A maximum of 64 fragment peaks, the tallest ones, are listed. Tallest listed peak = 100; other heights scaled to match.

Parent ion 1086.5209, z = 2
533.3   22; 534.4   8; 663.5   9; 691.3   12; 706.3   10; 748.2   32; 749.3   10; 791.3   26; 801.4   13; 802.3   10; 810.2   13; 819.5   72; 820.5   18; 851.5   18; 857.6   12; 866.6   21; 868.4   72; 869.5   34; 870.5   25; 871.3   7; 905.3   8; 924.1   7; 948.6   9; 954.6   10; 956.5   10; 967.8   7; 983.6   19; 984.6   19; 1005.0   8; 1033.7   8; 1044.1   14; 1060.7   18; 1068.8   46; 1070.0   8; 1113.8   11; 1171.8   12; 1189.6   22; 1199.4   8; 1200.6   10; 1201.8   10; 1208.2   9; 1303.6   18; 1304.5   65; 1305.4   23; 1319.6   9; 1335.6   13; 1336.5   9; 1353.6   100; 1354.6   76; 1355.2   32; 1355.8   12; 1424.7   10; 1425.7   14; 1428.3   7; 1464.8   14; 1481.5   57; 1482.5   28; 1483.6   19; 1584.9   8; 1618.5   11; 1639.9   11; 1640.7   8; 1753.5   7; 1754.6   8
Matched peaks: y5 at 533.3, y5 isotope at 534.4, a6 at 663.5, b6 at 691.3, b7 at 748.2, b7 isotope at 749.3, y16^2+ at 810.2, b8 at 819.5, b8 isotope at 820.5, y17^2+ at 866.6, y8 at 868.4, y8 isotope at 869.5, y18^2+ at 924.1, y9 at 983.6, b11 at 1060.7, b12-H2O at 1171.8, b12 at 1189.6, y11 at 1199.4, b13 at 1304.5, b13 isotope at 1305.4, y13-H2O at 1335.6, y13-H2O isotope at 1336.5, y13 at 1353.6, y13 isotope at 1354.6, y14 at 1424.7, y15 at 1481.5, y15 isotope at 1482.5, y16 at 1618.5, b16 at 1639.9, b16 isotope at 1640.7
Suggested sequence: VIIDLHGAPGSQ(deam)N(deam)GYDNSGQK
Reliability: high, 95%
Modified residues: deamidation on Q12 and deamidation on N13
Formula: C92H142N26O35
Calculated mass: 2171.0131 Da
Explained intensity: 64%
Source protein: Glycoside hydrolase family 5 protein (M408DRAFT_327240, A0A0C2XSA6)
Protein positions: 161-181
Organism: Serendipita vermifera

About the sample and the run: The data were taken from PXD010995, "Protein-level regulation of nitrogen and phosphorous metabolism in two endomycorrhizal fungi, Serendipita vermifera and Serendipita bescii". Source organism: Serendipita vermifera MAFF 305830. The study characterises how two endomycorrhizal Serendipitaceae fungi, Serendipita vermifera and Serendipita bescii, respond at the protein level to nitrogen or phosphorus starvation in vitro. Each fungus was grown in control, nitrogen-starved and phosphorus-starved conditions in biological triplicate, and the culture supernatant proteome was profiled, mostly with duplicate injections. Conditions of this sample: method: 2D LC-MS/MS, LTQ Orbitrap. The proteins were cleaved with trypsin. Fragment tolerance: 0.5 m/z.